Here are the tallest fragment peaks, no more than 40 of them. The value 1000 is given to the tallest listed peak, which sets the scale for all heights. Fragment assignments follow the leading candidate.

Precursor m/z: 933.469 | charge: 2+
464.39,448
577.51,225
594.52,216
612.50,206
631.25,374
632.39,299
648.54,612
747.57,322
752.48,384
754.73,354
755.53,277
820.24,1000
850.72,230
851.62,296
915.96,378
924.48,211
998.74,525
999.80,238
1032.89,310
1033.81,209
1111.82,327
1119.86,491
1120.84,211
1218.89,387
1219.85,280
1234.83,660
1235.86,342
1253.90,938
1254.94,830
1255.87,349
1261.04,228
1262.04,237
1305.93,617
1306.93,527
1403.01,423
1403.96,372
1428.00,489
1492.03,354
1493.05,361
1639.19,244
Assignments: y4 at 464.39; y5 +I at 577.51; y6 +A at 648.54; y10 at 1032.89; y11 +S at 1119.86; y12 +D at 1234.83; y13 +A at 1305.93; y14 +W at 1492.03; y15 +F at 1639.19; y15 2+ at 820.24; b11 at 1218.89; b13 +AI at 1403.01; b6 or y7 at 747.57; prec-H2O 2+ at 924.48; y10 iso1 at 1033.81; y11 iso1 at 1120.84; b11 iso1 at 1219.85; y12 iso1 at 1235.86; y13 iso1 at 1306.93; b13 iso1 at 1403.96; y14 iso1 at 1493.05
Proposed sequence: NIFWADSGDLVAITSEK
Chance of being right: 0.99
Elemental formula: C84H128N20O28 | Calculated mass: 1864.9207 Da | Matched intensity: 55% | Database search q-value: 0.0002 | Precursor neutral mass: 1864.923 Da | Stretches of unproven order: N1-I2, G8-V11, T14-K17

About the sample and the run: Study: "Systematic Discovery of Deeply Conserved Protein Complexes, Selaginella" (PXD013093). The sample under study is from Selaginella moellendorffii. The sample: run type: fraction series; material: green tissue; extract: native protein extract, size exclusion chromatography; fraction: SEC fraction 04. Digested with trypsin. Which instrument? Orbitrap Fusion Lumos. Fragment masses are of low resolution, good to about 0.5 m/z.